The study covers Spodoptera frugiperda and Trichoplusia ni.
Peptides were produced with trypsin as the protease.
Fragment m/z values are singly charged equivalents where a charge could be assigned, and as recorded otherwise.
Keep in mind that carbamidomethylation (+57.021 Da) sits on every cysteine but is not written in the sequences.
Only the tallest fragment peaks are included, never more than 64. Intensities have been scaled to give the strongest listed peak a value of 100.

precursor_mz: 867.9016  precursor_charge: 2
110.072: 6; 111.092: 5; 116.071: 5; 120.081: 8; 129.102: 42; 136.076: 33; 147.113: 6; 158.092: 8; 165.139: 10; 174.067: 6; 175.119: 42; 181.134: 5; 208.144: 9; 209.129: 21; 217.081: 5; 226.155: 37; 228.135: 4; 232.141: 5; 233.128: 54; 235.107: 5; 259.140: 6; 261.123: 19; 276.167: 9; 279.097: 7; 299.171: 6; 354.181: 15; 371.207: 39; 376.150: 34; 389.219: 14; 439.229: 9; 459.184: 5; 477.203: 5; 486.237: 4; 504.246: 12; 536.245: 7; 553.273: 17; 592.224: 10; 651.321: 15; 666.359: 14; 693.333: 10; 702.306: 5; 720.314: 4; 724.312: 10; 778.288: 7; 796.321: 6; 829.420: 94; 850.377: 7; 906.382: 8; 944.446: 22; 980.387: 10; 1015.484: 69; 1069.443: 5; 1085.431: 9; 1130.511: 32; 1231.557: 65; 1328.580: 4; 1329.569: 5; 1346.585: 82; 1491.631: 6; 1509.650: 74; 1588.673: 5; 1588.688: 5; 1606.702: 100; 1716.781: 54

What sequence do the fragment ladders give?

A neutral mass of 1733.789 Da follows from the precursor at m/z 867.9016 with charge 2+.

y ladder (C-terminus first), start = water + proton (19.018):
y1 175.119: +156.101 = R
y2 276.167: +101.048 = T
y3 439.229: +163.062 = Y
y4 553.273: +114.044 = N
y5 666.359: +113.086 = L/I
y6 829.420: +163.061 = Y
y7 944.446: +115.026 = D
y8 1015.484: +71.038 = A
y9 1130.511: +115.027 = D
y10 1231.557: +101.046 = T
y11 1346.585: +115.028 = D
y12 1509.650: +163.065 = Y
y13 1606.702: +97.052 = P
Last y ion to MH+: 128.09 = K

b fragments, read from the N-terminus, starting with one proton (1.007):
b2 226.155: +225.148 = possibly K + P
b3 389.219: +163.064 = Y
b4 504.246: +115.027 = D
b6 720.314: +216.068 = possibly D + T, or E + S
b(n) 906.382: +186.068 = possibly W, or A + D, or E + G
b(n) 1069.443: +163.061 = Y

Matched peptide: KPYDTDADYLNYTR. Calculated mass: 1733.790 Da. Note that the steps do not separate L from I.

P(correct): 99%
Identified fragments:
- 1606.70: y13
- 829.42: y6
- 1346.59: y11
- 1509.65: y12
- 1015.48: y8
- 1231.56: y10
- 233.13: internal PY-CO
- 175.12: y1
- 371.21: b3-H2O
- 226.16: b2
- 376.15: internal PYD
- 136.08: imm Y
- 1130.51: y9
- 944.45: y7
- 209.13: b2-NH3
- 261.12: internal PY
- 553.27: y4
- 666.36: y5
- 389.22: b3
- 504.25: b4
- 592.22: internal PYDTD
- 276.17: y2
- 208.14: b2-H2O
- 439.23: y3
- 906.38: b8
- 158.09: y1-NH3
- 536.25: y4-NH3
- 279.10: internal YD
- 259.14: y2-NH3
- 1491.63: y12-H2O
- 217.08: internal DT
- 702.31: b6-H2O
- 1588.69: y13-H2O
- 1069.44: b9
- 1329.57: y11-NH3
- 720.31: b6
- 228.14: internal LN
- 486.24: b4-H2O
- 1328.58: y11-H2O